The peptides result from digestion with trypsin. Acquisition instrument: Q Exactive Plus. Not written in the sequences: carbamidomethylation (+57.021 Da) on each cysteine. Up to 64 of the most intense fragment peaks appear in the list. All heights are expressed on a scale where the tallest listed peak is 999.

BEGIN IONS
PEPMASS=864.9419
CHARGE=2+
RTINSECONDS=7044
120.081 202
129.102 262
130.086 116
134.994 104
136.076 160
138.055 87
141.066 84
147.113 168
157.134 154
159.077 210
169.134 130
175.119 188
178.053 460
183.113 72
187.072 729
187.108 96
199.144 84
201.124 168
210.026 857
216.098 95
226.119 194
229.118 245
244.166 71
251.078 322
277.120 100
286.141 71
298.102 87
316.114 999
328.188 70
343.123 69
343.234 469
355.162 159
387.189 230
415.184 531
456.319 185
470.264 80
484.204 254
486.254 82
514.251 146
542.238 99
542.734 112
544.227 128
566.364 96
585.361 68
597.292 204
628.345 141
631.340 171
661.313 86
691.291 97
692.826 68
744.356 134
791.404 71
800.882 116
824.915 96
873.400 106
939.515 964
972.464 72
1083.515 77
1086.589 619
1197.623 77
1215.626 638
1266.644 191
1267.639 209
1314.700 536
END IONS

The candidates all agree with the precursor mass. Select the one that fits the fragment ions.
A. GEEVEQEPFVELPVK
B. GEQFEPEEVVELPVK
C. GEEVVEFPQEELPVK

It is C, GEEVVEFPQEELPVK.

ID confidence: confident, 99%
Assigned peaks: immonium F at 120.081, y1-H2O at 129.102, y1-NH3 at 130.086, y1 at 147.113, a2 at 159.077, b2 at 187.072, VV internal at 199.144, EV-CO internal at 201.124, PQ internal at 226.119, EV internal at 229.118, EF internal at 277.120, b3-H2O at 298.102, b3 at 316.114, EVV internal at 328.188, y3 at 343.234, PQE internal at 355.162, a4 at 387.189, b4 at 415.184, y4 at 456.319, y8++ at 470.264, PQEE internal at 484.204, a5 at 486.254, b5 at 514.251, y5 at 585.361, PQEEL internal at 597.292, y8 at 939.515, y9 at 1086.589, y10-H2O at 1197.623, y10 at 1215.626, y11 at 1314.700